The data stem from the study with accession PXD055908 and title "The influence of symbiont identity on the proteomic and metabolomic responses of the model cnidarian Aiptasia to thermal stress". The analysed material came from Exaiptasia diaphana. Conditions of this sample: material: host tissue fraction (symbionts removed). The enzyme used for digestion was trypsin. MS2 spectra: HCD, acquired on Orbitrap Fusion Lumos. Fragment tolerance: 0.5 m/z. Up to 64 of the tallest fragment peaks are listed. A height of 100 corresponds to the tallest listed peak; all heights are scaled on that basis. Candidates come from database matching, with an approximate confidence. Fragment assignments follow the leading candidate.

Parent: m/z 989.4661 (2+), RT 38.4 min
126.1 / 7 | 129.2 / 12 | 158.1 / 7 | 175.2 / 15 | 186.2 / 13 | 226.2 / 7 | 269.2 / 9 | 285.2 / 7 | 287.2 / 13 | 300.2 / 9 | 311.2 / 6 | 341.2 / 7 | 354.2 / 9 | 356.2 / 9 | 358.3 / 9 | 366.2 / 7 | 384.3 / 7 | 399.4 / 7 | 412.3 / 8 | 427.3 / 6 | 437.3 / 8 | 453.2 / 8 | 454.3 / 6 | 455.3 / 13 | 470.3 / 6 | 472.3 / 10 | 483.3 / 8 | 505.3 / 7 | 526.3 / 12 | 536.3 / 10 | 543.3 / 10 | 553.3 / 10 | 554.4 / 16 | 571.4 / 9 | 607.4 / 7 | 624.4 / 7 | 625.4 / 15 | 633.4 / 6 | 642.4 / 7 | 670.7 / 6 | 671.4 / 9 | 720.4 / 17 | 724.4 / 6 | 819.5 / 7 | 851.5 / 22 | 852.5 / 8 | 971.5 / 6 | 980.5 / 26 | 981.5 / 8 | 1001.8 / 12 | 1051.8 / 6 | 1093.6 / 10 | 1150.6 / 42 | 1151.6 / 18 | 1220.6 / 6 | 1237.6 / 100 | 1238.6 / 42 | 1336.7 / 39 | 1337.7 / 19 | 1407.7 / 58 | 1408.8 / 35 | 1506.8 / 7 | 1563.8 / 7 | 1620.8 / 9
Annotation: y1 +R = 175.2; y4 +NSE = 505.3; y5 +Q = 633.4; y6 +S = 720.4; y7 +M = 851.5; y8 +E = 980.5; y9 +L = 1093.6; y10 +G = 1150.6; y11 +S = 1237.6; y12 +V = 1336.7; y13 +A = 1407.7; y14 +V = 1506.8; y15 +G = 1563.8; y16 +G = 1620.8; b3 +ATN = 287.2; b4 +A = 358.3; b6 +GG = 472.3; b7 +V = 571.4; b8 +A = 642.4; y1-NH3 = 158.1; y11-NH3 = 1220.6; b3-H2O = 269.2; b4-NH3 = 341.2; b6-NH3 = 455.3; b7-H2O = 553.3; b7-NH3 = 554.4; b8-H2O = 624.4; b8-NH3 = 625.4; b9-NH3 = 724.4; a7 = 543.3; y7 13C = 852.5; y10 13C = 1151.6; y11 13C = 1238.6; y12 13C = 1337.7; y13 13C = 1408.8
Proposed peptide: ATNAGGVAVSGLEMSQNSER
How sure: high
Next best: -
Formula: C78H132N26O32S; Error: -2.3 ppm; Explained intensity: 73%; Backbone bonds with an ion: 15 of 19; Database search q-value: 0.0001; Protein: Glutamate dehydrogenase (A0A913XDK2); Location: 373-392; Precursor neutral mass: 1976.918 Da; Order taken from the database: A1-N3, N17-E19